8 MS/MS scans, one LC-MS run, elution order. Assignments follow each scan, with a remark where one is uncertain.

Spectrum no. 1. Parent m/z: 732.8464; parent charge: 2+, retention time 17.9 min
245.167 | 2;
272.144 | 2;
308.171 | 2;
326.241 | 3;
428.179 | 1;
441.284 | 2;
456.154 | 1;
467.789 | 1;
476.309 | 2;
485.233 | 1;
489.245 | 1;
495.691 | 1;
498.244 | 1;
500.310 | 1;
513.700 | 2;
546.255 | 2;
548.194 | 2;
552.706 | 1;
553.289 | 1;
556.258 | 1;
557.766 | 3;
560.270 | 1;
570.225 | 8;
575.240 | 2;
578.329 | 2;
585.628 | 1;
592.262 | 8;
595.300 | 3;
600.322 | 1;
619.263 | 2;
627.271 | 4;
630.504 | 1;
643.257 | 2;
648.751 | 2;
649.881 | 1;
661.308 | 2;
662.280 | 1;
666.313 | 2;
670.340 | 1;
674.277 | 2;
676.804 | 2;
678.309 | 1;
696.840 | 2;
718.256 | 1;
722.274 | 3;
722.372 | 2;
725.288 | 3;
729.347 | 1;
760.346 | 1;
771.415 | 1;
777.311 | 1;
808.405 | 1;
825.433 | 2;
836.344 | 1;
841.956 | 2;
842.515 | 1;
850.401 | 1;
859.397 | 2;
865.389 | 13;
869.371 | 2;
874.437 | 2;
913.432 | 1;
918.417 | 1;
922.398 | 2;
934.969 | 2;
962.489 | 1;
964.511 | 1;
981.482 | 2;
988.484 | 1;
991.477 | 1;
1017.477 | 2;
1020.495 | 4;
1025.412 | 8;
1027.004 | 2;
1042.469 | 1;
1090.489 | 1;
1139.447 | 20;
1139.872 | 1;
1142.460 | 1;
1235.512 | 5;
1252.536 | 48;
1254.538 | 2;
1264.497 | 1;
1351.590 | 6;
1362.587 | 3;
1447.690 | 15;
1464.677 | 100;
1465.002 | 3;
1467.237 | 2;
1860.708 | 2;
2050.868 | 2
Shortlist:
1) LVINC(cam)C(pam)VGESGDK | 75%
Assigned peaks: y_11+ at 1252.536, y_10+ at 1139.447, y_8+ at 865.389, y_9+ at 1025.412, y_6+ at 592.262, y_10++ at 570.225, y_12+ at 1351.590, y_11-NH3+ at 1235.512, b_3+ at 326.241, y_6-NH3+ at 575.240, b_8-NH3+ at 913.432, b_5+ at 600.322, b_9-NH3+ at 1042.469

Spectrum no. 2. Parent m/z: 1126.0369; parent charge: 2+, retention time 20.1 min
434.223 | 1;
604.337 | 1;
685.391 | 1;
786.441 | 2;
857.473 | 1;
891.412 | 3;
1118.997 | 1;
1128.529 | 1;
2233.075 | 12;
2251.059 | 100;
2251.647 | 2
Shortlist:
1) LTVTAAQTANSC(cam)AADGN(deam)GIADTK | 85%
Assigned peaks: precursor+ at 2251.059, y_9+ at 891.412, b_8+ at 786.441, b_9+ at 857.473, y_6+ at 604.337, b_7+ at 685.391, y_4+ at 434.223

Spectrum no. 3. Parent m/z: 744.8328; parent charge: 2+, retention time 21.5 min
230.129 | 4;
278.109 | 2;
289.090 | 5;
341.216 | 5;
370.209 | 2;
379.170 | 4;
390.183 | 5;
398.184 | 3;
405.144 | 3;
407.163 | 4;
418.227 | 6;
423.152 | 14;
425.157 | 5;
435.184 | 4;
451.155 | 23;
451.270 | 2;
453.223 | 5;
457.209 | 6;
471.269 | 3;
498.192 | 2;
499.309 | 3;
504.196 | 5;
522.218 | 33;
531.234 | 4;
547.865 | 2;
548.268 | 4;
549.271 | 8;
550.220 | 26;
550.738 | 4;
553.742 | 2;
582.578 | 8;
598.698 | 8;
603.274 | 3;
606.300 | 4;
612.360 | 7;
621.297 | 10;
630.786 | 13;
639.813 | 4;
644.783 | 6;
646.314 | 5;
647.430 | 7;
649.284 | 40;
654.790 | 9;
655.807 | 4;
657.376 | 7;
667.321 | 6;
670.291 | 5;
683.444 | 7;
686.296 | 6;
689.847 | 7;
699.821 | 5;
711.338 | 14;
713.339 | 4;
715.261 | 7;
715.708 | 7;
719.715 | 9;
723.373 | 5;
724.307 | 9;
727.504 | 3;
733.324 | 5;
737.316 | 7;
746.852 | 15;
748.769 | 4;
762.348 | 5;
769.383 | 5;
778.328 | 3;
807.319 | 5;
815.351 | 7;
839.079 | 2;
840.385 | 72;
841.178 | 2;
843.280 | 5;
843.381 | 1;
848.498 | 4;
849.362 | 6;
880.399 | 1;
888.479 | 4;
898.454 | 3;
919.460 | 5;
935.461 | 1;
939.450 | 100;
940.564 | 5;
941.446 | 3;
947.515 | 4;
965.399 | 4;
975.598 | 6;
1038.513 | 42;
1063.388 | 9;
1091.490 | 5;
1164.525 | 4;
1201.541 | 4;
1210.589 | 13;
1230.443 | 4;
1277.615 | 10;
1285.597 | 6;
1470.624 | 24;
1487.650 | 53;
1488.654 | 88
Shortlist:
1) N(deam)GDYVVEYNETGK | 75%
Assigned peaks: y_8+ at 939.450, precursor+ at 1488.654, y_7+ at 840.385, y_9+ at 1038.513, b_6+ at 649.284, b_5+ at 550.220, b_4+ at 451.155, a_4+ at 423.152, y_6+ at 711.338, y_5-NH3+ at 531.234, y_5+ at 548.268, b_7+ at 778.328

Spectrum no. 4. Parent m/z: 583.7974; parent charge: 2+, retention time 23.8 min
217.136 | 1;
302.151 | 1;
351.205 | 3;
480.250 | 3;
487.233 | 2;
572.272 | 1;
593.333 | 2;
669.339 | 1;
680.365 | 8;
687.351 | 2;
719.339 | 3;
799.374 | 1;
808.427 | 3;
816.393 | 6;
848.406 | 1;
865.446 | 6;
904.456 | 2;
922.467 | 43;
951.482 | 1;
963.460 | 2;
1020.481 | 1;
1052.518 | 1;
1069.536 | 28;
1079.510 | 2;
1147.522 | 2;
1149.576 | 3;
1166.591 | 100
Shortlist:
1) PFGGQSLEFGK | 99%
Assigned peaks: precursor+ at 1166.591, y_9+ at 922.467, y_10+ at 1069.536, y_6+ at 680.365, b_8+ at 816.393, y_8+ at 865.446, y_4+ at 480.250, y_3+ at 351.205, y_7+ at 808.427, b_7+ at 687.351, b_9+ at 963.460, y_5+ at 593.333, y_9-H2O+ at 904.456, b_5+ at 487.233, b_3+ at 302.151, y_10-NH3+ at 1052.518, b_10+ at 1020.481, a_2+ at 217.136, b_7-H2O+ at 669.339, b_8-NH3+ at 799.374

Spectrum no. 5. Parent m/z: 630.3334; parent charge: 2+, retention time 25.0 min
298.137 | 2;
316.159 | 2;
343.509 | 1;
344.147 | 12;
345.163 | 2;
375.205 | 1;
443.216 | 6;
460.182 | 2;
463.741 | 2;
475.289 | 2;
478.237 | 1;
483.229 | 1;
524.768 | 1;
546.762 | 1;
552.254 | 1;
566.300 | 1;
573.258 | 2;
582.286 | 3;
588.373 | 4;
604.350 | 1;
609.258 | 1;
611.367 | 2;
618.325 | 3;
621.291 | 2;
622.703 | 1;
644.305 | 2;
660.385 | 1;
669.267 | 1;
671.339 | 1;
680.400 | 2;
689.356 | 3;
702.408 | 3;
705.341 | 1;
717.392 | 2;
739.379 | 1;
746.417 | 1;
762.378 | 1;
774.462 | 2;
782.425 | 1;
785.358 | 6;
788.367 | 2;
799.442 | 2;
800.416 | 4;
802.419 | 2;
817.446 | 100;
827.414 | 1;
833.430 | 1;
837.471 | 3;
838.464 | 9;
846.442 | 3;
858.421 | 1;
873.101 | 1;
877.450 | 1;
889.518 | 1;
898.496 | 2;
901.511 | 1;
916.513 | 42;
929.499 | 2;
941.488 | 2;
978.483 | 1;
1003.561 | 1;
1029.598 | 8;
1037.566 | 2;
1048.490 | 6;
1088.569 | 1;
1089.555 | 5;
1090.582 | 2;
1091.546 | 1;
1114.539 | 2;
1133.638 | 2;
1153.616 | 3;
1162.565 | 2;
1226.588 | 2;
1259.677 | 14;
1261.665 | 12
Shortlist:
1) DDLVN(deam)NLGTVAK | 85%
2) DDLVNN(deam)LGTVAK | 15%
The fragments leave the site open.
Assigned peaks, assuming the first: y_8+ at 817.446, y_9+ at 916.513, b_3+ at 344.147, y_10+ at 1029.598, b_4+ at 443.216, y_8-NH3+ at 800.416, y_6+ at 588.373, y_5+ at 475.289, y_8-H2O+ at 799.442, y_9-H2O+ at 898.496

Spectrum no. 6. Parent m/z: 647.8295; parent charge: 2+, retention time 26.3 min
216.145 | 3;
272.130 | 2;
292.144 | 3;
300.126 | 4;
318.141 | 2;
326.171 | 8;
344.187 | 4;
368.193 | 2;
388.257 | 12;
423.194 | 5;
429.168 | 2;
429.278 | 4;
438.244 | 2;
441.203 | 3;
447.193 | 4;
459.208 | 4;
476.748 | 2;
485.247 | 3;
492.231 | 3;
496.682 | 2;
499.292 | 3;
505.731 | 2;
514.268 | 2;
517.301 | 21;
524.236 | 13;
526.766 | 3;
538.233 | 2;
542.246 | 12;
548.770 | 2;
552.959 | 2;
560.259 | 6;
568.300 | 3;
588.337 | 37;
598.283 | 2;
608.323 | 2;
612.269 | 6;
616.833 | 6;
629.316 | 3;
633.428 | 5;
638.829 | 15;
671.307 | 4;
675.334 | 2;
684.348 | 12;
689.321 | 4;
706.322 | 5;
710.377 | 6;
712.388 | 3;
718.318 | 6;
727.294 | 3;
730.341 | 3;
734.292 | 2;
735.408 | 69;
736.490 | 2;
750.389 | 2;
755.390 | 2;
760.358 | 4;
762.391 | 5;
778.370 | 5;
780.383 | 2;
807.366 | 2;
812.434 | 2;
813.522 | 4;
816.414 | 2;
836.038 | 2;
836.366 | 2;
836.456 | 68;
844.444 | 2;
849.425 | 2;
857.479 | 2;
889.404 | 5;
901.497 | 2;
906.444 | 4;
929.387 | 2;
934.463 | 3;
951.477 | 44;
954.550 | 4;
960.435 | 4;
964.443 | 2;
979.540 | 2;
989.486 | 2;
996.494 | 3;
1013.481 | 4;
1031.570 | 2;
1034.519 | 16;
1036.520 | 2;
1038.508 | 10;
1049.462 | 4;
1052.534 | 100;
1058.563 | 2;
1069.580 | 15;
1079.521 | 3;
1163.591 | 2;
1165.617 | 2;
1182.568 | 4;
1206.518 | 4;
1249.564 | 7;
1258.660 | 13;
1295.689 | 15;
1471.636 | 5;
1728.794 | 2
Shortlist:
1) Q(deam)ITDTFAEAAVK | 99%
Assigned peaks: y_10+ at 1052.534, y_7+ at 735.408, y_8+ at 836.456, y_9+ at 951.477, y_6+ at 588.337, y_5+ at 517.301, y_10-H2O+ at 1034.519, precursor-H2O++ at 638.829, b_5-H2O+ at 542.246, y_4+ at 388.257, b_3-H2O+ at 326.171, b_5+ at 560.259, b_7+ at 778.370, b_8-H2O+ at 889.404, b_9-H2O+ at 960.435, b_3+ at 344.187, b_4+ at 459.208, b_6-H2O+ at 689.321, b_7-H2O+ at 760.358, y_9-NH3+ at 934.463, b_4-H2O+ at 441.203, y_10++ at 526.766, y_5-H2O+ at 499.292, y_11+ at 1165.617

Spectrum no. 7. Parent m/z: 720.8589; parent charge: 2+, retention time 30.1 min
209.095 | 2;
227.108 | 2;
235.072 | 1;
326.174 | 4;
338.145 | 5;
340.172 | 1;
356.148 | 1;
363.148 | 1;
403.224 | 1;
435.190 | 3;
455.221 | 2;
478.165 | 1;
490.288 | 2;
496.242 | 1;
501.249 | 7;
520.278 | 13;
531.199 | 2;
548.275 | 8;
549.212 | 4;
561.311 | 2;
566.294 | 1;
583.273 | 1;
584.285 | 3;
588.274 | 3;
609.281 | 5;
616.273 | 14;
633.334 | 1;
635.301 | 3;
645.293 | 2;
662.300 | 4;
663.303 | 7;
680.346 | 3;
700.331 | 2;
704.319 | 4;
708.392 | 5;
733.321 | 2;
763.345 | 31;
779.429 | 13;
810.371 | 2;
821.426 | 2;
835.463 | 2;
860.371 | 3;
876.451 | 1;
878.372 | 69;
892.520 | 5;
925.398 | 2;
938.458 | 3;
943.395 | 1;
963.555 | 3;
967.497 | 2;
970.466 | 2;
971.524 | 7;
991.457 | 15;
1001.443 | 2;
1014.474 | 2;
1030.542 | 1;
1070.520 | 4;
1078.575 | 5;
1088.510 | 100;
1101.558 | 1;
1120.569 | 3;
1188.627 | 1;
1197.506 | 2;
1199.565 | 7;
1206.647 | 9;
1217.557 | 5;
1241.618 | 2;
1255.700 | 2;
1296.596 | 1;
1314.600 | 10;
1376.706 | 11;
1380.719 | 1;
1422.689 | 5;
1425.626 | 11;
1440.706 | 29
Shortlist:
1) SM(ox)QDALAFATEIK | 90%
Assigned peaks: precursor+ at 1440.706, y_7+ at 779.429, y_11+ at 1206.647, y_8+ at 892.520, y_10+ at 1078.575, y_6+ at 708.392, y_9+ at 963.555, y_4+ at 490.288, b_7+ at 733.321, b_4+ at 478.165, y_11-H2O+ at 1188.627, b_2+ at 235.072

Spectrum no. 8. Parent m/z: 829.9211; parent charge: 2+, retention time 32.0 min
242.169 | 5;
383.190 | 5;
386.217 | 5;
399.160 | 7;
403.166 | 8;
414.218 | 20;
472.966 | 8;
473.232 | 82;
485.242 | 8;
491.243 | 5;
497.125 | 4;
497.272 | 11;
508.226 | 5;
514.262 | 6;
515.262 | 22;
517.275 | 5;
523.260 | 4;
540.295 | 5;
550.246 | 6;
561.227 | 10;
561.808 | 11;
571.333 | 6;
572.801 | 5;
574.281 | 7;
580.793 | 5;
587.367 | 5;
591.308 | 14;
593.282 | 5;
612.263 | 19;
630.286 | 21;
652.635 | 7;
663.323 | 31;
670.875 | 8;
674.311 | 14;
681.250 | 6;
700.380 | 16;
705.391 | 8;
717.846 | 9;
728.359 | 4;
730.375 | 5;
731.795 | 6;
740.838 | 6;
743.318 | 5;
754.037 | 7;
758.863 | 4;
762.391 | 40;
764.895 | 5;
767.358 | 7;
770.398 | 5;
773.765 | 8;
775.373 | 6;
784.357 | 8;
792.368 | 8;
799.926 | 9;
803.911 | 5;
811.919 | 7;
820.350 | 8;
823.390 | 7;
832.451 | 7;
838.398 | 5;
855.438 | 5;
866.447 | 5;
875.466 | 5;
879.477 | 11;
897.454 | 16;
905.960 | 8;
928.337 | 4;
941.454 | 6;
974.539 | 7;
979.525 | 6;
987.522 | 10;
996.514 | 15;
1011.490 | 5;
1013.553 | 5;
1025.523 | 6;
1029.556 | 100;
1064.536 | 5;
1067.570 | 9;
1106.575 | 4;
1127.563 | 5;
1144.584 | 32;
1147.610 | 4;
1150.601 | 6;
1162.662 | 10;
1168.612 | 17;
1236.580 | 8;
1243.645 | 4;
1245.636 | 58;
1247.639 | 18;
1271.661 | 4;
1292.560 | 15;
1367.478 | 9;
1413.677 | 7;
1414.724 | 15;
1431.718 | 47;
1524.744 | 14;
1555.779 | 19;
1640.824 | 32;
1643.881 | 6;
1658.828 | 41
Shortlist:
1) NLWTDPGIVATW(ox)NR | 70%
Assigned peaks: y_9+ at 1029.556, y_3-H2O+ at 473.232, y_11+ at 1245.636, y_12+ at 1431.718, y_6+ at 762.391, y_10+ at 1144.584, y_5+ at 663.323, b_4+ at 515.262, b_5+ at 630.286, b_3+ at 414.218, b_11+ at 1168.612, b_8+ at 897.454, b_9+ at 996.514, b_10+ at 1067.570, b_7+ at 784.357, WTD internal at 403.166, y_4-H2O+ at 574.281, y_12-H2O+ at 1413.677, b_11-H2O+ at 1150.601, y_3+ at 491.243, y_10++ at 572.801, a_3+ at 386.217, y_10-NH3+ at 1127.563, y_7+ at 875.466

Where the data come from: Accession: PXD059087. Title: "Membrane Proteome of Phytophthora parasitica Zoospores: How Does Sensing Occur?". Derived from Phytophthora nicotianae. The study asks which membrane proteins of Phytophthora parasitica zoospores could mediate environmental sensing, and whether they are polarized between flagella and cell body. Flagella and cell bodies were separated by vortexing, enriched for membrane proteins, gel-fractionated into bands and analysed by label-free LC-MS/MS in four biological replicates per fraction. The sample: material: zoospore flagella membrane fraction; time: zoospore stage; medium: V8 liquid medium, then 2% water agar for 7 days, zoospores released in water; extract: membrane-enriched (Mem-PER), SDS-PAGE gel band in-gel tryptic digest. The digestion used trypsin. The data come from timsTOF Pro.